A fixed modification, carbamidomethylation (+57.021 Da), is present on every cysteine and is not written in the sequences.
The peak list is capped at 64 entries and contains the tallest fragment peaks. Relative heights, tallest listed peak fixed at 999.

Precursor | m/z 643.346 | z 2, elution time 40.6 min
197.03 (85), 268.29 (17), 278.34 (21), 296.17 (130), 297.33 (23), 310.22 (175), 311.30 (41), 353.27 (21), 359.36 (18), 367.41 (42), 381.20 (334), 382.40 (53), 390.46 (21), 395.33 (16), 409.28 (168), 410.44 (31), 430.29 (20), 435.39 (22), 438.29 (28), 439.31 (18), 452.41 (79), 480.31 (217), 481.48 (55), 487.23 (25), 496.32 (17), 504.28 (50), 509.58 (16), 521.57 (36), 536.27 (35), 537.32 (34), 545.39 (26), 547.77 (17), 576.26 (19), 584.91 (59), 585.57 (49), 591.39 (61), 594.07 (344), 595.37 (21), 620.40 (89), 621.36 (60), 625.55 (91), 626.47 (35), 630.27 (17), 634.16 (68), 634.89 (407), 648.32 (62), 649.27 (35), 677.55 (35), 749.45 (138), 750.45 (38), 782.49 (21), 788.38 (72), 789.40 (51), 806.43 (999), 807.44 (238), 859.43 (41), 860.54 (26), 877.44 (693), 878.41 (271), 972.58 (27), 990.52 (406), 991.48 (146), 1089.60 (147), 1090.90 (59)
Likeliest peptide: VPVIAGTGSNNTR
Assignment confidence: 99%
Modifications: none
Elemental formula: C53H92N18O19
Intensity explained: 71%
Backbone bonds with an ion: 9 of 12
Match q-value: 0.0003
From protein: 4-hydroxy-tetrahydrodipicolinate synthase (dapA, A0A7W0BWW7)
Species: Thermaerobacillus caldiproteolyticus
Order not shown by the fragments: N10-R13
Identified fragments:
ion	m/z
y4	504.28
y5	591.39
y6	648.32
y7	749.45
y8	806.43
y9	877.44
y10	990.52
y11	1089.60
y11^2	545.39
y12^2	594.07
b2	197.03
b3	296.17
b4	409.28
b5	480.31
b9	782.49
y8-H2O	788.38
y9-H2O	859.43
y10-H2O	972.58
b3-H2O	278.34
b7-H2O	620.40
b8-H2O	677.55
a3	268.29
a5	452.41
b4+i	410.44
b5+i	481.48
y6+i	649.27
y7+i	750.45
y8+i	807.44
y9-H2O+i	860.54
y9+i	878.41
y10+i	991.48

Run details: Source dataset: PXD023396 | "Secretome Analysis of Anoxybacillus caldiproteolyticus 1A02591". The sample under study is from Thermaerobacillus caldiproteolyticus. Culture supernatant after 12 h at 55°C in casein medium; proteins precipitated with TCA/acetone, denatured in guanidine-HCl, reduced, alkylated, trypsin digested, ZipTip C18 desalted; LC-MS/MS on LTQ Orbitrap Elite. Sample details: strain: 1A02591; material: culture supernatant (secretome); medium: casein medium (0.3% casein, 0.2% yeast extract, artificial seawater, pH 7.5); time: 12 h growth at 55°C; extract: TCA/acetone precipitated proteins, trypsin digest; genome: JAEILW000000000. Proteolysis: trypsin. Fragmentation was carried out by CID, with LTQ Orbitrap Elite as the instrument. Fragment tolerance: 0.5 m/z.